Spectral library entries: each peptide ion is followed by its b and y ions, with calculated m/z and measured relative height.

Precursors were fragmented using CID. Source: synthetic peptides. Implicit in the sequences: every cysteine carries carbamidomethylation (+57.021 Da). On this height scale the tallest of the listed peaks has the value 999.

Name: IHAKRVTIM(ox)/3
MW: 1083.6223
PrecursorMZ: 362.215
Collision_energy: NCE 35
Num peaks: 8
166.053 261 y1
251.150 217 b2
303.695 87 b5(2+)
353.230 22 b6(2+)
403.753 152 b7(2+)
417.747 608 y7(2+)
460.295 999 b8(2+)
486.276 717 y8(2+)

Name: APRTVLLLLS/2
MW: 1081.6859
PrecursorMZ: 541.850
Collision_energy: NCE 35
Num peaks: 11
219.134 70 y2
332.218 30 y3
376.245 20 b7(2+)
432.787 460 b8(2+)
445.302 20 y4
489.329 999 b9(2+)
506.332 10 y9(2+)
525.314 20 b5
638.398 20 b6
751.482 110 b7
864.567 310 b8

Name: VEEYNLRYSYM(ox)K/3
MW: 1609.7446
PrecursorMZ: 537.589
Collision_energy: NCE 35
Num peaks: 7
229.118 80 b2
358.161 10 b3
545.771 20 y8(2+)
627.303 150 y9(2+)
691.824 999 y10(2+)
748.351 30 b6
756.345 400 y11(2+)